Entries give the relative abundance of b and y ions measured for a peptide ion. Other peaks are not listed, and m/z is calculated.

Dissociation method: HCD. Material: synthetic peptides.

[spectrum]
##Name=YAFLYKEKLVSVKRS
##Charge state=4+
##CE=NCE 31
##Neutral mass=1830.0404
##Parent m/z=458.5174
M/Z & height & ion \\
106.050 & 8 & y1 \\
235.108 & 28 & b2 \\
262.151 & 4 & y2 \\
288.677 & 10 & y5^2+ \\
338.211 & 12 & y6^2+ \\
382.176 & 4 & b3 \\
390.246 & 14 & y3 \\
391.915 & 4 & y10^3+ \\
394.753 & 8 & y7^2+ \\
446.270 & 22 & y11^3+ \\
483.964 & 36 & y12^3+ \\
489.314 & 14 & y4 \\
495.260 & 2 & b4 \\
523.322 & 16 & y9^2+ \\
532.987 & 100 & y13^3+ \\
556.666 & 84 & y14^3+ \\
576.346 & 60 & y5 \\
587.369 & 32 & y10^2+ \\
668.901 & 64 & y11^2+ \\
675.415 & 24 & y6 \\
725.443 & 34 & y12^2+ \\
788.499 & 8 & y7 \\
798.977 & 2 & y13^2+ \\
916.594 & 4 & y8 \\
1045.636 & 6 & y9 \\

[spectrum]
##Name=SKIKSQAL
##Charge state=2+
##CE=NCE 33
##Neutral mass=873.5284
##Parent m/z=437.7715
M/Z & height & ion \\
132.102 & 100 & y1 \\
203.139 & 33 & y2 \\
216.134 & 65 & b2 \\
272.676 & 3 & b5^2+ \\
329.218 & 29 & b3 \\
331.198 & 3 & y3 \\
336.706 & 3 & b6^2+ \\
394.255 & 10 & y7^2+ \\
418.230 & 8 & y4 \\
544.345 & 3 & b5 \\
546.325 & 42 & y5 \\
659.409 & 74 & y6 \\
672.404 & 11 & b6 \\
743.441 & 25 & b7 \\

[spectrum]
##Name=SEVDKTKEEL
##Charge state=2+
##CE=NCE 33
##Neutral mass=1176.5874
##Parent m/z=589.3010
M/Z & height & ion \\
132.102 & 11 & y1 \\
217.082 & 100 & b2 \\
261.145 & 1 & y2 \\
316.150 & 8 & b3 \\
374.216 & 4 & y6^2+ \\
390.187 & 1 & y3 \\
431.177 & 5 & b4 \\
431.729 & 10 & y7^2+ \\
459.232 & 6 & b8^2+ \\
481.264 & 28 & y8^2+ \\
518.282 & 13 & y4 \\
523.754 & 16 & b9^2+ \\
545.785 & 5 & y9^2+ \\
559.272 & 3 & b5 \\
619.330 & 19 & y5 \\
660.320 & 9 & b6 \\
747.425 & 20 & y6 \\
788.415 & 4 & b7 \\
862.452 & 40 & y7 \\
917.457 & 8 & b8 \\
961.520 & 33 & y8 \\
1046.500 & 4 & b9 \\
1090.563 & 1 & y9 \\

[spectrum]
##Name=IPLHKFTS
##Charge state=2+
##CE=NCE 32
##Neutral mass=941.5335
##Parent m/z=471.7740
M/Z & height & ion \\
106.050 & 4 & y1 \\
207.098 & 10 & y2 \\
211.144 & 21 & b2 \\
310.164 & 12 & y5^2+ \\
324.228 & 1 & b3 \\
354.166 & 1 & y3 \\
366.706 & 9 & y6^2+ \\
415.232 & 100 & y7^2+ \\
419.253 & 2 & b7^2+ \\
461.287 & 2 & b4 \\
482.261 & 20 & y4 \\
589.382 & 1 & b5 \\
619.320 & 48 & y5 \\
732.404 & 20 & y6 \\
736.450 & 2 & b6 \\
829.457 & 25 & y7 \\

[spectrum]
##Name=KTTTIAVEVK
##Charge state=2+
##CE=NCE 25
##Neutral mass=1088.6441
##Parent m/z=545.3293
M/Z & height & ion \\
246.181 & 3 & y2 \\
545.329 & 100 & y5 \\
844.477 & 2 & b8 \\
860.509 & 3 & y8 \\
943.546 & 2 & b9 \\
961.556 & 5 & y9 \\

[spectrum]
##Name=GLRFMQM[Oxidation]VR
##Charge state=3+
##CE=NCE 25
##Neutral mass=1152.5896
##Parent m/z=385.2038
M/Z & height & ion \\
164.111 & 4 & b3^2+ \\
171.113 & 11 & b2 \\
175.119 & 37 & y1 \\
211.115 & 2 & y3^2+ \\
274.187 & 57 & y2 \\
275.144 & 8 & y4^2+ \\
303.165 & 12 & b5^2+ \\
327.214 & 32 & b3 \\
367.194 & 9 & b6^2+ \\
421.223 & 88 & y3 \\
440.712 & 3 & b7^2+ \\
474.282 & 39 & b4 \\
492.249 & 100 & y7^2+ \\
548.791 & 4 & y8^2+ \\
549.281 & 66 & y4 \\
605.323 & 54 & b5 \\
680.322 & 6 & y5 \\
733.381 & 17 & b6 \\
880.417 & 3 & b7 \\

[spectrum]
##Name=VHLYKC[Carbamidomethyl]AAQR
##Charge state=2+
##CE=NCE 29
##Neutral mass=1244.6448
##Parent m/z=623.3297
M/Z & height & ion \\
175.119 & 10 & y1 \\
237.135 & 100 & b2 \\
350.219 & 60 & b3 \\
445.252 & 4 & y4 \\
505.266 & 16 & y8^2+ \\
513.282 & 9 & b4 \\
573.795 & 56 & y9^2+ \\
605.282 & 26 & y5 \\
733.377 & 29 & y6 \\
896.441 & 84 & y7 \\
1009.525 & 98 & y8 \\